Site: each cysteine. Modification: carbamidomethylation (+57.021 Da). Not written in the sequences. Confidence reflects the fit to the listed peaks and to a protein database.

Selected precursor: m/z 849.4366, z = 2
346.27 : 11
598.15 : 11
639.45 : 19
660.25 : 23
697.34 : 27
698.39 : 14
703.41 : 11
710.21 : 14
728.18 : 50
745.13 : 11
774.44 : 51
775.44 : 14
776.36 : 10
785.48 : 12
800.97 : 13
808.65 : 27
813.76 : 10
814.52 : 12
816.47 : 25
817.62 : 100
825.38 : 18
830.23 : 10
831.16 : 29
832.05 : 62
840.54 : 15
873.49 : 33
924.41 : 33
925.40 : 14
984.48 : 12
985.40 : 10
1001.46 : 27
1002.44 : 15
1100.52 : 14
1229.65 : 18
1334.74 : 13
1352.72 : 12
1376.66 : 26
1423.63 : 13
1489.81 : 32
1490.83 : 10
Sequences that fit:
1) AHLM(ox)EVQVNGGTVAQK | 0.99
Modifications: oxidation on M4 | Elemental formula: C71H120N22O24S | Precursor mass error: +1.2 ppm | Share of listed intensity explained: 50% | Bonds covered: 10 of 15 | Neutral mass: 1696.859 Da
Peak annotations: 774.44 -> y8, 924.41 -> b8, 873.49 -> y9, 1489.81 -> y14, 697.34 -> b6, 1001.46 -> y10, 1376.66 -> y13, 660.25 -> y7, 1229.65 -> y12, 825.38 -> b7, 840.54 -> prec-H2O++, 1002.44 -> y10 M+1, 775.44 -> y8 M+1, 1100.52 -> y11, 925.40 -> b8 M+1, 698.39 -> b6 M+1, 1423.63 -> b14, 1352.72 -> b13, 984.48 -> y10-NH3, 598.15 -> b5, 346.27 -> y3, 1490.83 -> y14 M+1

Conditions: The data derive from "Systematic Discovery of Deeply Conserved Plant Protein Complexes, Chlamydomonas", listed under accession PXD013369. The sample was taken from Chlamydomonas reinhardtii. Native lysis (liquid N2 grinding, freeze-thaw, NP40 buffer, sonication) or CelLytic PN nuclear extraction; SEC (BioSep-SEC-s4000) or mixed-bed ion exchange (PolyWAX-PolyWAX-PolyCAT); trypsin digestion (SP3 or in solution); C18 desalting; 75 min topspeed CID LC-MS/MS on Orbitrap Fusion or Fusion Lumos. Conditions of this sample: run type: fraction series; strain: UTEX 2337 (cell wall-less); material: whole cells; extract: nuclear extract (CelLytic PN kit); method: size exclusion fractionation (BioSep-SEC-s4000), Orbitrap Fusion; fraction: 14. The protein sample was treated with trypsin for digestion. MS2 resolution: low (0.5 m/z tolerance).